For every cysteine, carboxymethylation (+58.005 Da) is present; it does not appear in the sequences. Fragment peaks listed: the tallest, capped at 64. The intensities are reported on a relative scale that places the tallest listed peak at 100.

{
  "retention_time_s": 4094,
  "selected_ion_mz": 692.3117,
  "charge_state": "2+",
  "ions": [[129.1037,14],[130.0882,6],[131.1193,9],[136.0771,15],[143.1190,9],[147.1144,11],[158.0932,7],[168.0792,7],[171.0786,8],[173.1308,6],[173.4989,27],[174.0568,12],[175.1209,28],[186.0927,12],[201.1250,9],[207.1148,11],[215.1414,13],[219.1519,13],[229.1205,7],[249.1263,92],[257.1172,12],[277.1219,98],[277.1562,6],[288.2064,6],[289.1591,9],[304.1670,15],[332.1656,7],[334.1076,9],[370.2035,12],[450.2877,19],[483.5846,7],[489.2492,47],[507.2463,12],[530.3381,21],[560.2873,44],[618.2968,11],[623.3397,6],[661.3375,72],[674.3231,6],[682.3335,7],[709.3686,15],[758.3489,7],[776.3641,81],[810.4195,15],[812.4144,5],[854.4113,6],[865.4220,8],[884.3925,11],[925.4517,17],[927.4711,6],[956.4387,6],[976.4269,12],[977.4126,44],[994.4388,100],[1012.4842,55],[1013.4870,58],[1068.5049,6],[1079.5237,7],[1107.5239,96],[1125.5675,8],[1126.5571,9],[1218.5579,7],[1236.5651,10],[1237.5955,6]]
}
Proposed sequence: FEIW[Dioxidation]DTAGQER
Confidence: strong
PTMs: dioxidation on W4; Formula: C60H86N16O22; Monoisotopic mass: 1382.6103 Da; Error: -1.0 ppm; Bonds covered: 9 of 10; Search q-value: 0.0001; Neutral mass: 1382.609 Da; Residues whose order the peaks leave open: G8-Q9
Assignments: y1-NH3 158.0932, y1 175.1209, a2 249.1263, b2 277.1219, y2 304.1670, int. IW[Dioxidation] 332.1656, int. W[Dioxidation]D 334.1076, y4 489.2492, y5 560.2873, y6 661.3375, y7-H2O 758.3489, y7 776.3641, y8-H2O 976.4269, y8-NH3 977.4126, y8 994.4388, y9 1107.5239, y10-H2O 1218.5579, y10 1236.5651

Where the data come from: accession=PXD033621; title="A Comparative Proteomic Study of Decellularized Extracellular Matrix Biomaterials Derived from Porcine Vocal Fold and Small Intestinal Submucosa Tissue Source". Sample source (organism): Sus scrofa. Sample conditions: material: small intestinal submucosa; treatment: decellularized (commercial). Peptides were generated by digestion with trypsin. These spectra were measured on Orbitrap Fusion.